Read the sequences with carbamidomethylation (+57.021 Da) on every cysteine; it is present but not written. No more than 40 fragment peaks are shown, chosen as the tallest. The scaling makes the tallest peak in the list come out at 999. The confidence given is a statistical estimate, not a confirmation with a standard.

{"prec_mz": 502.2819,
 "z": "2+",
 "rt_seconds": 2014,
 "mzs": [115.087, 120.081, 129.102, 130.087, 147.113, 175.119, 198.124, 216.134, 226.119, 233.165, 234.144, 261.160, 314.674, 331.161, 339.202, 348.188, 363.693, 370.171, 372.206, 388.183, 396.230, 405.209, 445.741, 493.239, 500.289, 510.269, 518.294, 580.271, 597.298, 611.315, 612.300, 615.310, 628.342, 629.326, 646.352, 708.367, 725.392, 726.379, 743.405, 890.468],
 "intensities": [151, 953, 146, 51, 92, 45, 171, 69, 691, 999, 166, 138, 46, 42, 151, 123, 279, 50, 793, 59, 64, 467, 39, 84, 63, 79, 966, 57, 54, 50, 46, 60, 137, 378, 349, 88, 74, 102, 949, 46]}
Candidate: IFPQLGNSK
Est. probability: 99%
Other candidates: none
Mods: none; Formula: C46H74N12O13; Theoretical neutral mass: 1002.5498 Da; Precursor mass error: -0.6 ppm; Explained intensity: 92%; Bond coverage: 8 of 8; Order not shown by the fragments: none
Explained peaks: 120.081 = F immonium, 129.102 = y1-H2O, 130.087 = y1-NH3, 147.113 = y1, 198.124 = internal PQ-CO, 216.134 = y2-H2O, 226.119 = internal PQ, 233.165 = a2, 234.144 = y2, 261.160 = b2, 314.674 = y6-H2O++, 331.161 = y3-NH3, 339.202 = internal PQL, 348.188 = y3, 363.693 = y7-NH3++, 372.206 = y7++, 388.183 = y4-NH3, 405.209 = y4, 445.741 = y8++, 510.269 = internal PQLGN, 518.294 = y5, 597.298 = internal PQLGNS, 628.342 = y6-H2O, 629.326 = y6-NH3, 646.352 = y6, 725.392 = y7-H2O, 726.379 = y7-NH3, 743.405 = y7, 890.468 = y8

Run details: Experimental condition: run type: standard. Fragmentation = HCD. No biological sample was used; the peptides were synthesised.